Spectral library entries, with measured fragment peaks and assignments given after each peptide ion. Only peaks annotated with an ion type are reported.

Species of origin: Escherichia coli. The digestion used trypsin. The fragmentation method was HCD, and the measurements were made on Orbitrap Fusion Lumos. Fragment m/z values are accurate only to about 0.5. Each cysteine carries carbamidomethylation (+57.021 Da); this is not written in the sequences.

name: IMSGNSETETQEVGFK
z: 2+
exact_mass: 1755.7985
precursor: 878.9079
m_z: [129.25, 147.17, 217.24, 314.22, 351.30, 450.37, 475.32, 579.48, 707.44, 808.54, 937.59, 1038.61, 1039.61, 1167.64]
intensity: [34, 36, 100, 16, 58, 43, 26, 29, 24, 36, 25, 40, 15, 18]
ion: ["y1-H2O", "y1", "a2", "b3-H2O", "y3", "y4", "a5", "y5", "y6", "y7", "y8", "y9", "y9 M+1", "y10"]
How sure: confident, 99%